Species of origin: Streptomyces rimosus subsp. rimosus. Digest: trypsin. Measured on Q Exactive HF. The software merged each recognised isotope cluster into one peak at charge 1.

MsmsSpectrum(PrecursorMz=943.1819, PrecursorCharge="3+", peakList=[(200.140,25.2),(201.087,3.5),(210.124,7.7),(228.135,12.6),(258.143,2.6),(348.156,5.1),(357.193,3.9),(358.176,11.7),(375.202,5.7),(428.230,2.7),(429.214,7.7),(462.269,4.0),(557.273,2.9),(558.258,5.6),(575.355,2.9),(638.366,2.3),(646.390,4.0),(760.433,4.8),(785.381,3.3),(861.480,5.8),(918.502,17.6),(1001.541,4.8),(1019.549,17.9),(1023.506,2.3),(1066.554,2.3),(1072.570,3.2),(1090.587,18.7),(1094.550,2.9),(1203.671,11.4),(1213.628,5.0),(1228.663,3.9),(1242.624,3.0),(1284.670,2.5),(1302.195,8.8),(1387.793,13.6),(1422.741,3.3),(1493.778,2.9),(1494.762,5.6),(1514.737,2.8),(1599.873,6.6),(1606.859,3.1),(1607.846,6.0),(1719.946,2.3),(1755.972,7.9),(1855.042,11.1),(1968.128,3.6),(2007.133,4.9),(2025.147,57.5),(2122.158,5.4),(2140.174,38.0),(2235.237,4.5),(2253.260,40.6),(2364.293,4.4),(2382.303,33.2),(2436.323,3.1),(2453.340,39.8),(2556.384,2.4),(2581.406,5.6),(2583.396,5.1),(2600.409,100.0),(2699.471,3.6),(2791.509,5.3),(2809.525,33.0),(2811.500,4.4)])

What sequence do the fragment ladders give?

The precursor has m/z 943.1819 and charge 3+, which gives a neutral mass of 2826.524 Da.

y ladder (C-terminus first), start = water + proton (19.018):
y? 462.269: +443.251 = a gap (residues unknown)
y? 575.355: +113.086 = L/I
y? 646.390: +71.035 = A
y? 760.433: +114.043 = N
y? 861.480: +101.047 = T
y? 918.502: +57.022 = G
y? 1019.549: +101.047 = T
y? 1090.587: +71.038 = A
y? 1203.671: +113.084 = L/I
y? 1387.793: +184.122 = a gap that may be A + L/I (this step gives no order)
y? 1599.873: +212.080 = a gap that may be D + P (this step gives no order)
y? 1755.972: +156.099 = R
y? 1855.042: +99.070 = V
y? 1968.128: +113.086 = L/I
y? 2025.147: +57.019 = G
y? 2140.174: +115.027 = D
y? 2253.260: +113.086 = L/I
y? 2382.303: +129.043 = E
y? 2600.409: +218.106 = a gap that may be A + F (this step gives no order)
y? 2699.471: +99.062 = V
Beyond the last y ion, up to the whole peptide (MH+): 128.06 = Q

b ions, from the N-terminus, starting at a proton (1.007):
b2 228.135: +227.128 = a gap that may be A + R, or L/I + N, or Q + V (this step gives no order)
b3 375.202: +147.067 = F
b? 1072.570: +697.368 = a gap (residues unknown)
b? 1228.663: +156.093 = R

From b 375.202, y 2382.303 and the neutral mass: 71.03 = A

Sequence with mass gaps: QVFAELDGLVR{212.080}{184.122}LATGTNAL{443.251}. L is written for L/I.

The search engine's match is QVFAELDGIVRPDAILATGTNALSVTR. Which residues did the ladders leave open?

The gap of 212.080 is PD, calculated 212.080.
The gap of 184.122 is AI, calculated 184.121.
The gap of 443.251 is SVTR, calculated 443.249.
The peptide's calculated mass is 2826.524 Da.

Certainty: 99%
Peak labels:
y4: 462.27
y5: 575.36
y6: 646.39
y7: 760.43
y8: 861.48
y9: 918.50
y10: 1019.55
y11: 1090.59
y12: 1203.67
y14: 1387.79
y16: 1599.87
y17: 1755.97
y18: 1855.04
y19: 1968.13
y20: 2025.15
y21: 2140.17
y22: 2253.26
y23: 2382.30
y25: 2600.41
y26: 2699.47
b2: 228.14
b3: 375.20
b10: 1072.57
b11: 1228.66
y10-H2O: 1001.54
y20-H2O: 2007.13
y21-H2O: 2122.16
y22-H2O: 2235.24
y23-H2O: 2364.29
y25-NH3: 2583.40
b2-H2O: 210.12
b3-H2O: 357.19
b3-NH3: 358.18
b4-H2O: 428.23
b4-NH3: 429.21
b5-H2O: 557.27
b5-NH3: 558.26
b7-H2O: 785.38
b13-H2O: 1422.74
b14-H2O: 1493.78
b14-NH3: 1494.76
b15-H2O: 1606.86
b15-NH3: 1607.85
b16-H2O: 1719.95
a2: 200.14
int(AE): 201.09
int(FAE): 348.16